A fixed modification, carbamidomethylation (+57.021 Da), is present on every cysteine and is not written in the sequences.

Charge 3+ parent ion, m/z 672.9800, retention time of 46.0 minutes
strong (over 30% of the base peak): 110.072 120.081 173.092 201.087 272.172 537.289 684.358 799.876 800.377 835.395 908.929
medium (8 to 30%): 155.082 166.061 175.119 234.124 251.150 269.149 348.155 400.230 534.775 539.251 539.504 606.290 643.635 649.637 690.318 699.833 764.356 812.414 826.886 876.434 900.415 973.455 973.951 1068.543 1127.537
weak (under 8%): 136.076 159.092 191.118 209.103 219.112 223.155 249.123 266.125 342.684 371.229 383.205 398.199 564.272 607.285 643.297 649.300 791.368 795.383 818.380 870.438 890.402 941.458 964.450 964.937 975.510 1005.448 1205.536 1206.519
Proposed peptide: AEFAAERDWEQFHQPR
Confidence: confident
Alternatives: none close
PTMs: none
Calculated monoisotopic mass: 2015.9238 Da
Precursor error: -2.8 ppm
Bond coverage: 14 of 15
Protein match: dCTP pyrophosphatase 1 (DCTPP1, Q9H773)
Position in protein: 39-54
Species: Homo sapiens
Precursor neutral mass: 2015.918 Da
Stretches of unproven order: R7-D8
Annotated peaks:
ion	m/z
Imm-H	110.072
Imm-F	120.081
Imm-W	159.092
a2	173.092
y1	175.119
int. FA-CO	191.118
b2	201.087
int. FA	219.112
int. HQ	266.125
y4++	269.149
y2	272.172
y5++	342.684
b3	348.155
y3-NH3	383.205
y6-NH3++	398.199
y3	400.230
y4	537.289
y8++	564.272
y14+++	606.290
y15+++	649.300
y15+++ iso1	649.637
y5	684.358
y10++	699.833
y11++	764.356
y12-NH3++	791.368
y6-NH3	795.383
y12++	799.876
y12++ iso1	800.377
y6	812.414
y13-NH3++	826.886
y13++	835.395
b8	890.402
y14-NH3++	900.415
y14++	908.929
y7	941.458
y15-H2O++	964.450
y15-NH3++	964.937
y15++	973.455
y15++ iso1	973.951
y8	1127.537

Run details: The sample is from Homo sapiens. Method used for fragmentation: HCD.